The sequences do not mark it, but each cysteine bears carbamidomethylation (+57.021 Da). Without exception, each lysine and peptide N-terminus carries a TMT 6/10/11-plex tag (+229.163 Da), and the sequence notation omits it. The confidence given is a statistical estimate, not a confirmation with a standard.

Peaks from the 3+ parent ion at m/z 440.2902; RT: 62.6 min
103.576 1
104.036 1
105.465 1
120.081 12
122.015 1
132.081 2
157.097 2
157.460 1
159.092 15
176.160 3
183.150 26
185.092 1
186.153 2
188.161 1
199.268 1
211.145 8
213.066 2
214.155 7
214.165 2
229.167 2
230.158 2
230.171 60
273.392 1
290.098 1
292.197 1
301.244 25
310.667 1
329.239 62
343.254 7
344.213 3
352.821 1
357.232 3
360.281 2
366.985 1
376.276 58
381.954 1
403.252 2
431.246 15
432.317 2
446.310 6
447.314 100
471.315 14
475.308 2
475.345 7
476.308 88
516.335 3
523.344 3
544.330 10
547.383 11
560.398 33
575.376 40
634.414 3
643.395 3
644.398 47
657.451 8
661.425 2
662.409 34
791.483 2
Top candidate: VFVSPLAK, confident
Chemical formula: C58[13C]8H109N11[15N]2O14; Calculated mass: 1317.8426 Da; Error: +4.7 ppm; Bond coverage: 7 of 7; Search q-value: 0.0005; Organism: Mus musculus; Order not fixed by the main ion series: none
Peaks accounted for: {"376.276": "y1", "447.314": "y2", "560.398": "y3", "657.451": "y4", "329.239": "b1", "476.308": "b2", "575.376": "b3", "662.409": "b4", "644.398": "b4-H2O", "301.244": "a1", "547.383": "a3", "634.414": "a4", "157.097": "internal SP-CO", "183.150": "internal PL-CO", "185.092": "internal SP", "211.145": "internal PL", "120.081": "imm. F", "230.171": "cleaved tag"}

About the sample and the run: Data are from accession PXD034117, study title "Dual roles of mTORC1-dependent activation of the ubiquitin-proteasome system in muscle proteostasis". Species: Mus musculus. Experimental condition: material: skeletal muscle. Peptides were generated by digestion with trypsin. Instrument | Q Exactive HF.